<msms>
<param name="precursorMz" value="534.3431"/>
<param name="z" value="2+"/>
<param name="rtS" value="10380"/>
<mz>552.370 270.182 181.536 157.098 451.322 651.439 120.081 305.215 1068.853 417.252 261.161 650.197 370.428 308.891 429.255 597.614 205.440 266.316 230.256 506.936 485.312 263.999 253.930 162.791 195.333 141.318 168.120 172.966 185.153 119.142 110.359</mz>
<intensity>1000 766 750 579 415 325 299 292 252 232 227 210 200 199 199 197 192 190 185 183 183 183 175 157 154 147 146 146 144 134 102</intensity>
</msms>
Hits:
- GVLFVTK[+304.2071]: 0.98
Mods: a TMTpro tag on K7
Matched intensity: 48%
Bond coverage: 5 of 6
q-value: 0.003
Order not fixed by the main ion series: G1-V2
Peak identities: y2 (552.37), b3 (270.18), b2 (157.10), y1 (451.32), y3 (651.44), immonium F (120.08), intact tag (305.22), b4 (417.25), internal LF (261.16)

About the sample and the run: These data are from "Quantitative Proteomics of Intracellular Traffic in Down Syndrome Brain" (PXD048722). The sample was sourced from Mus musculus. Experimental condition: strain: Ts65Dn x B6C3F1 offspring; material: cerebral cortex synaptic fraction; extract: Triton-insoluble synaptic fraction. Peptides were produced with trypsin as the protease. Acquisition was done on Orbitrap Fusion.